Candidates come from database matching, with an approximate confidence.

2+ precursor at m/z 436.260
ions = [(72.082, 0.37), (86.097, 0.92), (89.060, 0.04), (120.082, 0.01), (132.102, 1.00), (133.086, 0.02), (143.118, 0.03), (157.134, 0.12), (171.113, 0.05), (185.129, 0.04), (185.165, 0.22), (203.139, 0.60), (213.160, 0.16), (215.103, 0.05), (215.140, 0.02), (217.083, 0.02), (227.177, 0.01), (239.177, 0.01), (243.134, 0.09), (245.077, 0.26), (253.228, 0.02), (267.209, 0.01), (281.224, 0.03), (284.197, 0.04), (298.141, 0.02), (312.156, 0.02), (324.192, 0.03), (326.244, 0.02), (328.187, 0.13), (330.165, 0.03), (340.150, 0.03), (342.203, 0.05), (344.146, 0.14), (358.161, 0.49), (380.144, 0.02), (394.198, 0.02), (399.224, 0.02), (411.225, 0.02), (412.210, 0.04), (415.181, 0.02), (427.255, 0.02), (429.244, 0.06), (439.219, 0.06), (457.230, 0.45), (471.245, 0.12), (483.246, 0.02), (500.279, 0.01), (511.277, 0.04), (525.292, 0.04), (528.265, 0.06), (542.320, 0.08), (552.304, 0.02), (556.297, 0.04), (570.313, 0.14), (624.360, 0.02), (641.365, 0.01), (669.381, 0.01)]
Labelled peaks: 132.102 y1, 203.139 y2, 213.160 b2, 328.187 b3, 457.230 b4, 570.313 b5, 669.381 b6, 185.129 y2-H2O, 284.197 y3-H2O, 439.219 b4-H2O, 552.304 b5-H2O, 185.165 a2, 542.320 a5, 427.255 precursor-H2O²⁺, 143.118 int VA-CO, 171.113 int VA, 215.103 int VD, 215.140 int EL-CO, 217.083 int DE-CO, 243.134 int EL, 245.077 int DE, 324.192 int ELV-H2O, 340.150 int DEL-H2O, 342.203 int ELV, 344.146 int VDE, 358.161 int DEL, 72.082 V immonium, 86.097 L/I immonium
Call: LVDELVAL, 0.99
PTMs: none | Molecular formula: C40H70N8O13 | Calculated monoisotopic mass: 870.5062 Da | Share of listed intensity explained: 86% | Cleavages seen: 6 of 7 | Source protein: Pyruvate carboxylase (SMACR_05967, A0A8S8ZUM7) | Taxon: Sordaria macrospora | Measured neutral mass: 870.505 Da

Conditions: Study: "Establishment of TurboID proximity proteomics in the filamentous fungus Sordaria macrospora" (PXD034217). Species sampled: Sordaria macrospora. Sample conditions: material: mycelium; medium: Sordaria Westergaard's medium with 50 nM biotin and 40 mg/L arginine; time: 4 days growth; treatment: biotin boost 10 µM, 30 min; extract: biotin affinity purification (Strep-Tactin). The protein sample was treated with trypsin for digestion. These spectra were measured on Q Exactive HF. Multiply charged fragments may be listed at their singly charged m/z, since the data were charge-deconvoluted.